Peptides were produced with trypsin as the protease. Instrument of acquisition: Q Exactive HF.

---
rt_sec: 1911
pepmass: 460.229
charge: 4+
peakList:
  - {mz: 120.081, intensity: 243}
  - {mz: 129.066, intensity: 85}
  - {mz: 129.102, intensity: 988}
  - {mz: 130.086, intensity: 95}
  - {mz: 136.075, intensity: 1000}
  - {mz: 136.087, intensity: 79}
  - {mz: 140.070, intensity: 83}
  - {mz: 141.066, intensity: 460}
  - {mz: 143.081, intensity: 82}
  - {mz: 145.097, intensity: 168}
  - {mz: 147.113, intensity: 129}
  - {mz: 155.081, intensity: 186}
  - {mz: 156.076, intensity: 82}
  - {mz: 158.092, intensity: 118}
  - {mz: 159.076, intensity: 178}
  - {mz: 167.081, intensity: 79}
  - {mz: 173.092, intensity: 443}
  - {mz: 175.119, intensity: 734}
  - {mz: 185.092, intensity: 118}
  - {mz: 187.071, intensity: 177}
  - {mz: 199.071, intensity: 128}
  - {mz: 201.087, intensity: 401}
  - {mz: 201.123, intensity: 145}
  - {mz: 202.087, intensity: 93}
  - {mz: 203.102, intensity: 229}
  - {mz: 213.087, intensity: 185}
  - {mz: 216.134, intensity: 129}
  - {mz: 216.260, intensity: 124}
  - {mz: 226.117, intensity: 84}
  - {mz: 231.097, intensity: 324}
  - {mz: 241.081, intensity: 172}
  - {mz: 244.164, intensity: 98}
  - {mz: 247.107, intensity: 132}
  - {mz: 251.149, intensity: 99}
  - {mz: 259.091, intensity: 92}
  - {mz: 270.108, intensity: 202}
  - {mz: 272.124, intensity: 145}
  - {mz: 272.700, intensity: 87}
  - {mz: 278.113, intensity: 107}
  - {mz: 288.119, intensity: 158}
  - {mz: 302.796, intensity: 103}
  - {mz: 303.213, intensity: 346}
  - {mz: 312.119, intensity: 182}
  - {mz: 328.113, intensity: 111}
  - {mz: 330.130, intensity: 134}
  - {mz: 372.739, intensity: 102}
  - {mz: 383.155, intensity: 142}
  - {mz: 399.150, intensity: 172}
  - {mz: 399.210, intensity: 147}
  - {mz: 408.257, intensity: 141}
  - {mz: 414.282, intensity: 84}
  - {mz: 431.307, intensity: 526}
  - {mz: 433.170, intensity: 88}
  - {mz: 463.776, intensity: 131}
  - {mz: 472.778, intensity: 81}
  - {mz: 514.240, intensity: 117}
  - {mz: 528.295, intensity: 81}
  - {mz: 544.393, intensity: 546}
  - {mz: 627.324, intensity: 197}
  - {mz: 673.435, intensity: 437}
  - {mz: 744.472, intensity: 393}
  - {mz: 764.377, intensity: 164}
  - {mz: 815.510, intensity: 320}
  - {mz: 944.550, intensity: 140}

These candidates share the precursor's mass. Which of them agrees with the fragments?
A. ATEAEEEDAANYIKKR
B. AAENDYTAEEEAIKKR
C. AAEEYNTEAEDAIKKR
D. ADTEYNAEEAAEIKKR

Option D: ADTEYNAEEAAEIKKR. Matched ions (b and y): 6 for A, 9 for B, 7 for C and 14 for D.

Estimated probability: 99%
Ion assignments:
ion	m/z
y(1)	175.119
y(2)	303.213
y(3)	431.307
y(4)	544.393
y(4)²⁺	272.700
y(5)	673.435
y(6)	744.472
y(6)²⁺	372.739
y(7)	815.510
y(7)²⁺	408.257
y(8)	944.550
y(8)²⁺	472.778
b(2)	187.071
b(3)	288.119
y(1)-NH3	158.092
y(3)-NH3	414.282
y(8)-H2O²⁺	463.776
y(9)-H2O²⁺	528.295
b(3)-H2O	270.108
b(4)-H2O	399.150
a(2)	159.076
internal-AA	143.081
internal-AE-CO	173.092
internal-AE	201.087
internal-TE-CO	203.102
internal-TE-H2O	213.087
internal-TE	231.097
internal-EE-H2O	241.081
internal-EE	259.091
internal-EAA	272.124
internal-YN	278.113
internal-AEE-H2O	312.119
internal-AEE	330.130
immonium Y	136.075